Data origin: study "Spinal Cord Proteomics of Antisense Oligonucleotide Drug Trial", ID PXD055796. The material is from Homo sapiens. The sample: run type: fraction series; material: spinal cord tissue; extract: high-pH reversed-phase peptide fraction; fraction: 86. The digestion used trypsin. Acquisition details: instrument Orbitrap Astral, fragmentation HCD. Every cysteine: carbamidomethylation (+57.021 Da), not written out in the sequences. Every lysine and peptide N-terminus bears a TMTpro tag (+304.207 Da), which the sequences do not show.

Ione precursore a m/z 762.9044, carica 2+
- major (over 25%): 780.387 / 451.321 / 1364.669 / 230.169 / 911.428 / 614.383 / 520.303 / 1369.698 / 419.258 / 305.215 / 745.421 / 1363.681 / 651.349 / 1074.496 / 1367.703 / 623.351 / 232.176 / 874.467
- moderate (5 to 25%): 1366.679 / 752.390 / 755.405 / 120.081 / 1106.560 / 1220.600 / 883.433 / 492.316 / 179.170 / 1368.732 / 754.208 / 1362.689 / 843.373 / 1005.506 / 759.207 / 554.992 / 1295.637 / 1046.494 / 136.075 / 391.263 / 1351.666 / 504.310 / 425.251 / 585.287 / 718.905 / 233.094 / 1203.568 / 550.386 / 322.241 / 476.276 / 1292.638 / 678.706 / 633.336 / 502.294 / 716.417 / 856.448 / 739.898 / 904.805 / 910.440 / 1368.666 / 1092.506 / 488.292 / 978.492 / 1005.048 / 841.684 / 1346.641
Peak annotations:
imm Y: 136.08
internal TM: 233.09
intact tag: 305.22
a1: 391.26
b1: 419.26
y1: 451.32
a2: 492.32
b2-H2O: 502.29
b2: 520.30
y2: 614.38
a3: 623.35
b3-H2O: 633.34
b3: 651.35
y3: 745.42
a4: 752.39
b4: 780.39
y4-H2O: 856.45
y4: 874.47
a5: 883.43
b5: 911.43
y5: 1005.51
a6: 1046.49
b6: 1074.50
y6: 1106.56
Candidate: NTMEMYK (99%)
Mods: only the fixed ones; Formula: C54[13C]14H111N11[15N]4O19S2; Calculated monoisotopic mass: 1523.7973 Da; Cleavages seen: 6 of 6; Source protein: Catenin alpha-3 (CTNNA3, Q9UI47); Protein positions: 477-483; Taxon: Homo sapiens; Observed mass: 1523.794 Da; Order taken from the database: none